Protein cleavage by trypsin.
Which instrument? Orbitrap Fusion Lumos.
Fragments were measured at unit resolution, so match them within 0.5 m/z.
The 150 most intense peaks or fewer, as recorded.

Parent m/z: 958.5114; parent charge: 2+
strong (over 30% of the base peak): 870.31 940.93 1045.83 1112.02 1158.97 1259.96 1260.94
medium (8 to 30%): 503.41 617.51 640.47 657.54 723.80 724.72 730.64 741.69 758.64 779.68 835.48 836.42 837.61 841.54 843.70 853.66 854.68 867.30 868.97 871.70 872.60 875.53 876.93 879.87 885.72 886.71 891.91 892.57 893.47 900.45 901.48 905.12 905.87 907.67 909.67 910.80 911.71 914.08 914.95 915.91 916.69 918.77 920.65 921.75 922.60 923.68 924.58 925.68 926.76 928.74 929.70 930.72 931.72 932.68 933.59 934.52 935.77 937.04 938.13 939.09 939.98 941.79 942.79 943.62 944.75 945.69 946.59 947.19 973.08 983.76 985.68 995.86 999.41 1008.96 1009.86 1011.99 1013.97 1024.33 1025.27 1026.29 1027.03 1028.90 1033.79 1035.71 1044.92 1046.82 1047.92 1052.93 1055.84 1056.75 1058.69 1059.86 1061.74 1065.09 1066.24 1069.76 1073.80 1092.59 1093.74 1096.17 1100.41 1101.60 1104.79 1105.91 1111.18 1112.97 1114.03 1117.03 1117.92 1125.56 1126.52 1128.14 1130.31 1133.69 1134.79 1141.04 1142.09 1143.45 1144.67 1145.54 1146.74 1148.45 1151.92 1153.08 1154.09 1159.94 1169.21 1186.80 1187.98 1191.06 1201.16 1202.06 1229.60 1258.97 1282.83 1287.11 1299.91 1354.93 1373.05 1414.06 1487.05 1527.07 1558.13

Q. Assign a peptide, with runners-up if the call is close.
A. MNIANITLSDILNLQDK
Confidence: confident, 99%

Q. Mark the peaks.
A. y11 (1259.96); y9 (1045.83); y10 (1158.97); y11 13C (1260.94); y13 (1487.05); b8 (871.70); y6 (730.64); y5 (617.51); y9 13C (1046.82); y12 (1373.05); b12 (1299.91); b8-H2O (853.66); b11 (1186.80); y14 (1558.13); y10 13C (1159.94); b6 (657.54); b7-NH3 (741.69); b14 (1527.07); b8 13C (872.60); y7 (843.70); b13 (1414.06); b10 (1073.80); b7 (758.64); b11 13C (1187.98)

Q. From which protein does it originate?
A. Thioredoxin domain-containing protein (SELMODRAFT_79954, D8QYE7), residues 281 to 297 (not unique: other genes encoding it, 1).